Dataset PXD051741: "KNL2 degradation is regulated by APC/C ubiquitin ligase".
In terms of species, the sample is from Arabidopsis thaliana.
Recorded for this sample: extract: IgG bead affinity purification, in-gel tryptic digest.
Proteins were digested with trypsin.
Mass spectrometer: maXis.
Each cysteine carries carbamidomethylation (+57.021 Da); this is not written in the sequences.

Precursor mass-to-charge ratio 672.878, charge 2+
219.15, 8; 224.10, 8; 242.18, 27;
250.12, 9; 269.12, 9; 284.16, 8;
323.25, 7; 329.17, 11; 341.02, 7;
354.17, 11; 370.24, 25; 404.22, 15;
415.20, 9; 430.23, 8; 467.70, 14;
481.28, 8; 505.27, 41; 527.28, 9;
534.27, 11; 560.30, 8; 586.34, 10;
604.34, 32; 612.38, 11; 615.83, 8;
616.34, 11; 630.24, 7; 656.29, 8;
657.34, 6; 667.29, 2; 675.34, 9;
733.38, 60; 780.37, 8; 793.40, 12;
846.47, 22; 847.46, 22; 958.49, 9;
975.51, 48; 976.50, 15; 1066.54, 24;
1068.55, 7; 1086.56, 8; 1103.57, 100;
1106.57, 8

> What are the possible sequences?
LKQELEVTTQR - almost certain

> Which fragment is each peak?
ion	m/z
b(2)	242.18
b(3)	370.24
y(3)	404.22
VTTQ internal	430.23
b(4)-H2O	481.28
y(4)	505.27
y(5)	604.34
b(5)	612.38
y(10)^2	616.34
y(6)	733.38
y(7)	846.47
y(8)-NH3	958.49
y(8)	975.51
y(9)-NH3	1086.56
y(9)	1103.57

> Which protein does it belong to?
Conserved oligomeric Golgi complex subunit 6 (COG6, Q6NMI3), residues 114 to 124; the same sequence is also encoded elsewhere (other genes: 2).